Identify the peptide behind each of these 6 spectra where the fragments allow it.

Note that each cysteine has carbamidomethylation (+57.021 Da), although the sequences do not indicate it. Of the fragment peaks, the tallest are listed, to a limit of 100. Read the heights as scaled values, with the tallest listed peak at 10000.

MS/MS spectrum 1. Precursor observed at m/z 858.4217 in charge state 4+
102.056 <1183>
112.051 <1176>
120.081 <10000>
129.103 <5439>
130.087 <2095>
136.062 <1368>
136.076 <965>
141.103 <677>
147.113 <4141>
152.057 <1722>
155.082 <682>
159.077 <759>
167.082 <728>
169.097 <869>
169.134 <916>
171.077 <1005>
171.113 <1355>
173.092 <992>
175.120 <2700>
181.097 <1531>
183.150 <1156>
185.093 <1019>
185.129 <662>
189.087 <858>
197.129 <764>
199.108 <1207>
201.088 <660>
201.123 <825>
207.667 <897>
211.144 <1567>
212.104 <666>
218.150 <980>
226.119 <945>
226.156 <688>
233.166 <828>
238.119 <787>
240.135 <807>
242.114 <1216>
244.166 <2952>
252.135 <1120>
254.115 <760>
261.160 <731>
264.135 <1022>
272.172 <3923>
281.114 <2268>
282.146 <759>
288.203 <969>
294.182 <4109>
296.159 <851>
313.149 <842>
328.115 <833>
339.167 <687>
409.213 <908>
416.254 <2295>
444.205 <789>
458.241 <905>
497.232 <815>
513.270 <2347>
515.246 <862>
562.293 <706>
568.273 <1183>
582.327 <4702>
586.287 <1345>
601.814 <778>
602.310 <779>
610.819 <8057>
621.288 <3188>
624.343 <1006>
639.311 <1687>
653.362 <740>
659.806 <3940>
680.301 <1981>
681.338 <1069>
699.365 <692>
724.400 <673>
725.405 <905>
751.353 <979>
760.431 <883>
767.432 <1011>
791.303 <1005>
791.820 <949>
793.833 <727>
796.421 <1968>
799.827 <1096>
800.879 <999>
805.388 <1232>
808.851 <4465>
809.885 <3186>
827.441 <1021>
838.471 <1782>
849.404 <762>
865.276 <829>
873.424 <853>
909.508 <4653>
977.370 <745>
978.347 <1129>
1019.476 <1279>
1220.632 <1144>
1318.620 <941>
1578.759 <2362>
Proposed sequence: IPLPSSTAAAPTTGSSTSATAIEPPTSNAAPS(+79.97)PTAK [very likely, 90%]
Fragment ions:
102.056  immonium E
129.103  y1-H2O
130.087  y1-NH3
147.113  y1
183.150  a2
201.123  y2-NH3
211.144  b2
218.150  y2
240.135  internal AAP
296.159  internal PPT
416.254  y4
515.246  internal PSSTAA
562.293  y12-H3PO4++
568.273  internal PPTSNA
582.327  y6-H3PO4
610.819  y13-H3PO4++
653.362  y7-H3PO4
659.806  y13++
680.301  y6
724.400  y8-H3PO4
751.353  y7
767.432  b8
838.471  b9
909.508  b10
1220.632  y13-H3PO4
1318.620  y13

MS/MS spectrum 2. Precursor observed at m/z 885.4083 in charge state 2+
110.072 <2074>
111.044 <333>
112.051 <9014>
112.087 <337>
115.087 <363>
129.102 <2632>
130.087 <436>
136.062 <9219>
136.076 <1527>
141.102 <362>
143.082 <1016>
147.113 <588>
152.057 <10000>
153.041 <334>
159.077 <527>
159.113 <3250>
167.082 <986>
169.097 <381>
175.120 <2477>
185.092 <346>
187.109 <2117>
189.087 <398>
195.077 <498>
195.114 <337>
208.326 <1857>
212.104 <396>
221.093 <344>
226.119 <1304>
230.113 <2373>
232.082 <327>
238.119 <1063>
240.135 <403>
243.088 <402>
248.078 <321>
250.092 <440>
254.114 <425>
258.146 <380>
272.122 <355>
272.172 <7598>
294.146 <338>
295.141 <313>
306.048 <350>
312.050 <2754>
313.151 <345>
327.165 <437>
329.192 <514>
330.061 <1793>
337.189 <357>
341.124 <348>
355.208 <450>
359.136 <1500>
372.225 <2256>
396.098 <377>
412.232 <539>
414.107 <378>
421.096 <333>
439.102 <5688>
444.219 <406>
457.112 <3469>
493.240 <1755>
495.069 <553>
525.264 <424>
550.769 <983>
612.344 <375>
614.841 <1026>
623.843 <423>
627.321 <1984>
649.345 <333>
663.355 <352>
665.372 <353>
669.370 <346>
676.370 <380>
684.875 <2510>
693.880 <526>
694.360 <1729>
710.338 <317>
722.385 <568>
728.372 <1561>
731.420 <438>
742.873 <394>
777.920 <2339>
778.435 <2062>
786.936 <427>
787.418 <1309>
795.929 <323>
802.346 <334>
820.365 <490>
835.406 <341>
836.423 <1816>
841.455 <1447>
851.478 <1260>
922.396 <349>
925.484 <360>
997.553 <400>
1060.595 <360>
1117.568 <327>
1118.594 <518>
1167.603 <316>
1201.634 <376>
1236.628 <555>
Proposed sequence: STTQS(+79.97)STGVITPSNGPR [toss-up, 45%] or STTQSS(+79.97)TGVITPSNGPR [long shot, 30%] or STT(+79.97)QSSTGVITPSNGPR [long shot, 10%] or S(+79.97)TTQSSTGVITPSNGPR [long shot, 5%]
Too few site-determining ions to place the modification firmly.
Fragment ions under the best match:
112.087  immonium R-NH3
175.120  y1
189.087  b2
272.122  b3-H2O
272.172  y2
329.192  y3
412.232  y8-H2O++
627.321  y6
728.372  y7
836.423  precursor-H3PO4++
841.455  y8
997.553  y10
1167.603  y12-H2O

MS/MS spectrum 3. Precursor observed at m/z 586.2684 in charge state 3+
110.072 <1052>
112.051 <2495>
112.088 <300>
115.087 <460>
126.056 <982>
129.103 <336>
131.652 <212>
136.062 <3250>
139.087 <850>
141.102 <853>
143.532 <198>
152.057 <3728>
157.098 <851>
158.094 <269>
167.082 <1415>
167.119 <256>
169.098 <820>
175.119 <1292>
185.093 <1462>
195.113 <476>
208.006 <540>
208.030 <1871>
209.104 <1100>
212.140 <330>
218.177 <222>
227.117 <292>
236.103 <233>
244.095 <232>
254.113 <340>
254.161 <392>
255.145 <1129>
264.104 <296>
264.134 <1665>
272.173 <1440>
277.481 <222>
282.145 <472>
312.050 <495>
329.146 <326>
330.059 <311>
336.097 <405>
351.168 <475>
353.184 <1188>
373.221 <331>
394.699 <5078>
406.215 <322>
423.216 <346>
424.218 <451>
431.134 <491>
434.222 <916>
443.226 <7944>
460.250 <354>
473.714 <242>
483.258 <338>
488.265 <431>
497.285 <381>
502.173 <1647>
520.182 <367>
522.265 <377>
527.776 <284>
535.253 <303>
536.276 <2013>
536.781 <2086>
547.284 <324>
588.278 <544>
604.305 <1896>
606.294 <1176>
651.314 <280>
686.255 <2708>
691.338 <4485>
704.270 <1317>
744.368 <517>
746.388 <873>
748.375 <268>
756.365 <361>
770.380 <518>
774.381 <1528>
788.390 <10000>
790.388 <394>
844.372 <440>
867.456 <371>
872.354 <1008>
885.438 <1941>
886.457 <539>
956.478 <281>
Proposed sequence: APS(+79.97)PSPSPAPPSGSSTPR [likely, 75%] or APSPS(+79.97)PSPAPPSGSSTPR [long shot, 25%]
Too few site-determining ions to place the modification firmly.
Fragment ions under the best match:
112.088  immonium R-NH3
141.102  a2
157.098  internal PS-CO
158.094  y1-NH3
167.082  internal PS-H2O
167.119  internal PP-CO
169.098  b2
175.119  y1
185.093  internal PS
195.113  internal PP
254.161  y2-H2O
255.145  y2-NH3
264.134  internal PSP-H2O
272.173  y2
282.145  internal PSP
329.146  internal PSGS
336.097  b3
353.184  internal PSPA
373.221  y3
394.699  y8++
434.222  y9-H2O++
443.226  y9++
460.250  y4
502.173  b5-H2O
520.182  b5
547.284  y5
604.305  y6
606.294  b7-H3PO4
686.255  b7-H2O
691.338  y7
704.270  b7
770.380  y8-H2O
774.381  b9-H3PO4
788.390  y8
872.354  b9
885.438  y9
956.478  y10

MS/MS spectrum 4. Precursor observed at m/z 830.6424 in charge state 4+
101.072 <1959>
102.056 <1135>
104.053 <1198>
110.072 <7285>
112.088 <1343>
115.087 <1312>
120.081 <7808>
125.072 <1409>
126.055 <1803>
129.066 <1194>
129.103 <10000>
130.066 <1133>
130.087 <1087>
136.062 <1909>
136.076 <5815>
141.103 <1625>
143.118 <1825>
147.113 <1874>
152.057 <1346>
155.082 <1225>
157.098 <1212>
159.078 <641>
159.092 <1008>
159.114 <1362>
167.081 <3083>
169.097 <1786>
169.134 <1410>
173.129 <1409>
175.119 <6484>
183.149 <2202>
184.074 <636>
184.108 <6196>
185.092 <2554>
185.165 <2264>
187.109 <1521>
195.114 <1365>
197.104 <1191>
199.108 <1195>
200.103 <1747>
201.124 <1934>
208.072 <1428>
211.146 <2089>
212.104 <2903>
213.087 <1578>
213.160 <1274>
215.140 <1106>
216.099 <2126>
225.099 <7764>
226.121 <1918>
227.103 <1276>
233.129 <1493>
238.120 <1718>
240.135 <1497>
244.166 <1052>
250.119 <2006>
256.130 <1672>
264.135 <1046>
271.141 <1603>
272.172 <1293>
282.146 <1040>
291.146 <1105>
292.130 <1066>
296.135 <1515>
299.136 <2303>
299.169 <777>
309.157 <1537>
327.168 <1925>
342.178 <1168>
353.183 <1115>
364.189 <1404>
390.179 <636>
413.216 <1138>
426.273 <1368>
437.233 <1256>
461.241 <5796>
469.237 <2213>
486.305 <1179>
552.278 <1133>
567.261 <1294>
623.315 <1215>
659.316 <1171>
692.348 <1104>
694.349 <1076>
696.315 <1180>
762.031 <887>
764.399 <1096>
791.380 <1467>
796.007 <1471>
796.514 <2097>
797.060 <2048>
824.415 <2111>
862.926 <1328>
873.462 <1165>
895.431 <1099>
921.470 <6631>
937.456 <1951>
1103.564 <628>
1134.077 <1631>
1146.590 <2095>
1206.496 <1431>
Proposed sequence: NPPSAAQAAM(+15.99)PSLKPYHTQS(+79.97)PQPPHMNVAR [likely, 75%] or NPPSAAQAAM(+15.99)PSLKPYHT(+79.97)QSPQPPHMNVAR [long shot, 10%]
Too few site-determining ions to place the modification firmly.
Fragment ions under the best match:
101.072  immonium Q
104.053  immonium M
110.072  immonium H
112.088  immonium R-NH3
136.076  immonium Y
175.119  y1
184.108  a2
212.104  b2
238.120  internal PSA-H2O
256.130  internal PSA
264.135  internal PPS-H2O
271.141  internal AAQ
282.146  internal PPS
291.146  b3-H2O
292.130  b3-NH3
309.157  b3
327.168  internal PSAA
342.178  internal AAQA
353.183  internal PPSA
364.189  y6++
426.273  internal PSLK
461.241  y8++
552.278  internal PPSAAQ
791.380  b9-NH3
824.415  y7
921.470  y8
1134.077  y20-H3PO4++
1146.590  y10

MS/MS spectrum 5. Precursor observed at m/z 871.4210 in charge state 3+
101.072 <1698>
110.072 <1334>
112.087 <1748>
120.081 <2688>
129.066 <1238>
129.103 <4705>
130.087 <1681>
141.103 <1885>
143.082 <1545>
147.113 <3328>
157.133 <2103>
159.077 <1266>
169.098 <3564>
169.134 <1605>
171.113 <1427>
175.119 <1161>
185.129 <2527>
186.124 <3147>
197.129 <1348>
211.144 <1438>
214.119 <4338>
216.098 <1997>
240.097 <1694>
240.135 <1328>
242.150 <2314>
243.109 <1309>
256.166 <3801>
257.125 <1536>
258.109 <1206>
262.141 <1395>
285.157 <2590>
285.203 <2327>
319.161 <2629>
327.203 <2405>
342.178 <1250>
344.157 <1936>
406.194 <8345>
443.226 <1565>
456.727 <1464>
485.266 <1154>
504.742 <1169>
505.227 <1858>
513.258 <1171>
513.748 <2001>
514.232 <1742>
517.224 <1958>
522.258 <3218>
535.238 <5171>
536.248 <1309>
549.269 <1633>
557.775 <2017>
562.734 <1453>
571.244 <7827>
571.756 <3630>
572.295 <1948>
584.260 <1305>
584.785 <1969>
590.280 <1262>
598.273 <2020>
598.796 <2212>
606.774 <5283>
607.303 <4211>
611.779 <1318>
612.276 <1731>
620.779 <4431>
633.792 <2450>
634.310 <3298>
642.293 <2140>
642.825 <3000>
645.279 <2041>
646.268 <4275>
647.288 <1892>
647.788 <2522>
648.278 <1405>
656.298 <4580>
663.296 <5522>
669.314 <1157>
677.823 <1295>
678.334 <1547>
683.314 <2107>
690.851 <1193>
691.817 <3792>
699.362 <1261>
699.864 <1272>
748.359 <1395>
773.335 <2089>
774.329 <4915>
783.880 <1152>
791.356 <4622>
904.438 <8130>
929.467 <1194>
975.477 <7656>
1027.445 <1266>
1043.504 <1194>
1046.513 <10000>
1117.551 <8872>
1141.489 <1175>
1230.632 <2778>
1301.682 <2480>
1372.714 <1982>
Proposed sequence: RKS(+79.97)MTNTGANVAALAAALQQESGDK [toss-up, 55%] or RKSMT(+79.97)NTGANVAALAAALQQESGDK [long shot, 25%] or RKSMTNT(+79.97)GANVAALAAALQQESGDK [long shot, 20%]
Too few site-determining ions to place the modification firmly.
Fragment ions under the best match:
101.072  immonium Q
112.087  immonium R-NH3
129.066  internal GA
129.103  y1-H2O
130.087  y1-NH3
143.082  internal AA
147.113  y1
157.133  internal AL-CO
159.077  internal TG
171.113  internal VA
185.129  internal AL
186.124  internal NV-CO
214.119  internal NV
216.098  internal TN
240.097  internal QE-H2O
242.150  internal LQ
243.109  internal GAN
256.166  internal AAL
257.125  internal QQ
258.109  internal QE
262.141  y2
285.157  internal ANV
285.203  b2
319.161  y3
327.203  internal AALA
342.178  internal GANV
344.157  internal NTGA
406.194  y4
485.266  b4-H3PO4
517.224  y5-H2O
522.258  b10-H3PO4++
535.238  y5
562.734  b10-NH3++
571.244  b10++
607.303  b12-H3PO4++
611.779  b11-H2O++
612.276  b11-H2O++ isotope
620.779  b11++
642.825  b13-H3PO4++
645.279  y6-H2O
646.268  y6-NH3
647.288  b12-H2O++
647.788  b12-NH3++
656.298  b12++
663.296  y6
691.817  b13++
699.362  b14-H3PO4++
699.864  b14-H3PO4++ isotope
748.359  b14++
773.335  y7-H2O
774.329  y7-NH3
783.880  b15++
791.356  y7
904.438  y8
929.467  b9-H3PO4
975.477  y9
1027.445  b9
1043.504  b10-H3PO4
1046.513  y10
1117.551  y11
1141.489  b10
1230.632  y12
1301.682  y13
1372.714  y14

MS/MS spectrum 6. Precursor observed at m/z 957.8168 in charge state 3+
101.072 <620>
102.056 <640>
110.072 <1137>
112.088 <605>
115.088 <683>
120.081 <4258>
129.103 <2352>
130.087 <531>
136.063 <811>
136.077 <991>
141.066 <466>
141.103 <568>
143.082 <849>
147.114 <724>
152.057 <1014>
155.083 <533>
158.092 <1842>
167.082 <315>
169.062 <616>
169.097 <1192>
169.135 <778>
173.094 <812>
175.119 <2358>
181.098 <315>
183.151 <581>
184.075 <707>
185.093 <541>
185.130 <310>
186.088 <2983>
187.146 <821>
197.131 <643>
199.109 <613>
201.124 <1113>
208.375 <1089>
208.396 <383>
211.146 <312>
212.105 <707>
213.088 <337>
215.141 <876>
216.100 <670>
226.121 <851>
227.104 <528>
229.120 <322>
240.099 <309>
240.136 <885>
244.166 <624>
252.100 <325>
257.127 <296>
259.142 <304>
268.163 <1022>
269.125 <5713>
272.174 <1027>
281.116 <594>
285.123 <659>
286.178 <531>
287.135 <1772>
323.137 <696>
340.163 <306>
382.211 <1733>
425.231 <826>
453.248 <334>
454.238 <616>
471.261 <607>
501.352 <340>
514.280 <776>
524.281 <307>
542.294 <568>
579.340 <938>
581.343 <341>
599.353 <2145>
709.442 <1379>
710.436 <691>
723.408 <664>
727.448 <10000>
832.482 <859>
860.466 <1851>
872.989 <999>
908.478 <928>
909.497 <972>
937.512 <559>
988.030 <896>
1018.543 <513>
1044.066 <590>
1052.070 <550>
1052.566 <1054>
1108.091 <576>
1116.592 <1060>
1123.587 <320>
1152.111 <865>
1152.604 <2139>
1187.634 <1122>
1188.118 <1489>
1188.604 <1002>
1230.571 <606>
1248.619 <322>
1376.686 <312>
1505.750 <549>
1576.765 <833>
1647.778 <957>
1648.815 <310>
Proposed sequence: NATLAAEQTEGLERPPS(+79.97)AIDPEVVRK [near certain, 99%]
Fragment ions:
101.072  immonium Q
102.056  immonium E
112.088  immonium R-NH3
129.103  y1-H2O
130.087  y1-NH3
147.114  y1
158.092  a2
169.062  b2-NH3
186.088  b2
259.142  a3
269.125  b3-H2O
286.178  internal ATL
287.135  b3
382.211  b4-H2O
453.248  b5-H2O
471.261  b5
501.352  y4
524.281  b6-H2O
542.294  b6
581.343  internal PEVVR
709.442  y6-H2O
727.448  y6
872.989  y16-H3PO4++
937.512  y17-H3PO4++
988.030  y18-H3PO4++
1052.070  y19-H3PO4++
1052.566  y19-H3PO4++ isotope
1116.592  y20-H3PO4++
1152.111  y21-H3PO4++
1152.604  y21-H3PO4++ isotope
1187.634  y22-H3PO4++

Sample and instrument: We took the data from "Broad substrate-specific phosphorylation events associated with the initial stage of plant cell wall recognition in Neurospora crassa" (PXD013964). The sample was sourced from Neurospora crassa. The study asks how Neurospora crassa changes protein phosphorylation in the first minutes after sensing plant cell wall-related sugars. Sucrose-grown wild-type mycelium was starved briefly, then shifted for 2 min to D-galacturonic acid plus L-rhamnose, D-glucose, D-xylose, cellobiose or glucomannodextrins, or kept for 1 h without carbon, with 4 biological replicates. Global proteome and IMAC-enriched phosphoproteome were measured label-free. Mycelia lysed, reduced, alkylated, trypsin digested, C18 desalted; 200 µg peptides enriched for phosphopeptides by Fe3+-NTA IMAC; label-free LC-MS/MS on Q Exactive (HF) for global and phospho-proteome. Recorded for this sample: strain: FGSC 2489; genotype: wild type; medium: Vogel's salts, pre-grown on 2% sucrose; treatment: cellobiose; dose: 0.5%; time: 2 minute; extract: IMAC phosphopeptide enrichment. Peptides were produced with trypsin as the protease.